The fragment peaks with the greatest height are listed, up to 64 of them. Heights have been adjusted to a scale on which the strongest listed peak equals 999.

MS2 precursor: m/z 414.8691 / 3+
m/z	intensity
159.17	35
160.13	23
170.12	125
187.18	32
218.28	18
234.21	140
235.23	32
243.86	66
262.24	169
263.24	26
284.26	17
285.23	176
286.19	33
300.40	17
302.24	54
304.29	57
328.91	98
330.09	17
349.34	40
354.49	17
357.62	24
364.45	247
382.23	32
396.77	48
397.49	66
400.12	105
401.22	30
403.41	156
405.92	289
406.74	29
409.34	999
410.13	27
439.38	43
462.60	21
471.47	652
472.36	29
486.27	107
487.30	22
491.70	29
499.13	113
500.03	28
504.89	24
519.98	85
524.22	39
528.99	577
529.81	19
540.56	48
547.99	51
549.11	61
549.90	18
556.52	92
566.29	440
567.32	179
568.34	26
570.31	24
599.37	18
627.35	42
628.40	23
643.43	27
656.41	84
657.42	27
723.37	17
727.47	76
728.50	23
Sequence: WDDVAGLHMAK
Match confidence: secure, 99%
PTMs: none | Theoretical neutral mass: 1241.5863 Da | Explained intensity: 52% | Bonds covered: 7 of 10 | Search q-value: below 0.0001 | Measured neutral mass: 1241.585 Da | Order not fixed by the main ion series: D3-V4, M9-K11
Peak assignments:
159.17	35	none
160.13	23	none
170.12	125	none
187.18	32	none
218.28	18	none
234.21	140	none
235.23	32	none
243.86	66	none
262.24	169	none
263.24	26	none
284.26	17	none
285.23	176	b5-H2O^2 or b2-NH3
286.19	33	none
300.40	17	none
302.24	54	b2
304.29	57	none
328.91	98	y6^2
330.09	17	none
349.34	40	y3
354.49	17	none
357.62	24	none
364.45	247	y7^2
382.23	32	none
396.77	48	none
397.49	66	none
400.12	105	none
401.22	30	none
403.41	156	none
405.92	289	none
406.74	29	none
409.34	999	prec-H2O^3
410.13	27	none
439.38	43	none
462.60	21	none
471.47	652	y9^2
472.36	29	none
486.27	107	y4
487.30	22	y4 iso1
491.70	29	none
499.13	113	none
500.03	28	none
504.89	24	none
519.98	85	y10-H2O^2
524.22	39	none
528.99	577	y10^2
529.81	19	none
540.56	48	none
547.99	51	none
549.11	61	none
549.90	18	none
556.52	92	none
566.29	440	none
567.32	179	none
568.34	26	none
570.31	24	none
599.37	18	y5
627.35	42	none
628.40	23	none
643.43	27	none
656.41	84	y6
657.42	27	y6 iso1
723.37	17	none
727.47	76	y7
728.50	23	y7 iso1

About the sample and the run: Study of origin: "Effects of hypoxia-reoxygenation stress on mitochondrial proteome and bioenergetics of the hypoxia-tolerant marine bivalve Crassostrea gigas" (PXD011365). Biological source: Magallana gigas. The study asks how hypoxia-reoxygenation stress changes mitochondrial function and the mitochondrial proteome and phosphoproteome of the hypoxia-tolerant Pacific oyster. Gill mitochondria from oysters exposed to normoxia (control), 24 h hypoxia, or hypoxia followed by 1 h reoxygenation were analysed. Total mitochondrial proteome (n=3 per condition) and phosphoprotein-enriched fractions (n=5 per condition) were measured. Conditions of this sample: material: gill mitochondria; extract: phosphoprotein-enriched mitochondrial proteins. Enzyme used for proteolysis: trypsin. The fragment scans are low resolution (about ±0.5 m/z).